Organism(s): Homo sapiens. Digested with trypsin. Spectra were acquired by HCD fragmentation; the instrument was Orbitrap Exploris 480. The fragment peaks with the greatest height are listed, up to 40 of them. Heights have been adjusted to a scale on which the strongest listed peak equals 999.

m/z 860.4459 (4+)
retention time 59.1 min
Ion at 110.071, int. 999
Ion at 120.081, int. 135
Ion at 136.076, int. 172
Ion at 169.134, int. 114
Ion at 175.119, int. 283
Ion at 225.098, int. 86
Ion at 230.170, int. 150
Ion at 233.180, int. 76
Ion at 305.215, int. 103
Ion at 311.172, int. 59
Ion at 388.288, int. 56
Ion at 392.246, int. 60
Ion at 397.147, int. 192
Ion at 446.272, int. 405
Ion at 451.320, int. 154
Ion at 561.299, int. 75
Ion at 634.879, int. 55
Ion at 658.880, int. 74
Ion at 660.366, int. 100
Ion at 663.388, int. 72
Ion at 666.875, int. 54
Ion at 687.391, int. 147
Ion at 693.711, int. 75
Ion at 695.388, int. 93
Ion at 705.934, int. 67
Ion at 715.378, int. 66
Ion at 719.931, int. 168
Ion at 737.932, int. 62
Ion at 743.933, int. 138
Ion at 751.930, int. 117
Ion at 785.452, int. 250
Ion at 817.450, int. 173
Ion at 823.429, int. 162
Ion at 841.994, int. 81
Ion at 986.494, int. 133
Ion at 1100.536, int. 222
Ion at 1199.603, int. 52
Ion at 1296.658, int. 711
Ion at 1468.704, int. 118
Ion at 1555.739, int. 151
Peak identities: 175.119: y1, 446.272: y4, 561.299: y5, 660.366: y6, 823.429: y7, 986.494: y8, 1100.536: y9, 1199.603: y10, 1296.658: y11, 1468.704: y13, 1555.739: y14, 392.246: b1, 658.880: b6++, 687.391: b7++, 743.933: b8++, 817.450: b9++, 225.098: int(HS), 311.172: int(PVN), 397.147: int(HSGD), 110.071: imm H, 120.081: imm F, 136.076: imm Y, 305.215: tag ion
Proposed peptides:
#1 [TMTpro]-SMK[TMTpro]FVDGLM[Oxidation]IHSGDPVNYYVDTAVR (0.70)
#2 [TMTpro]-SM[Oxidation]K[TMTpro]FVDGLMIHSGDPVNYYVDTAVR (0.30)
The doubt is over which residue is modified.
Protein: Small ribosomal subunit protein uS3 (RPS3, P23396)
Protein positions: 149-173
Species: Homo sapiens
Observed mass: 3437.754 Da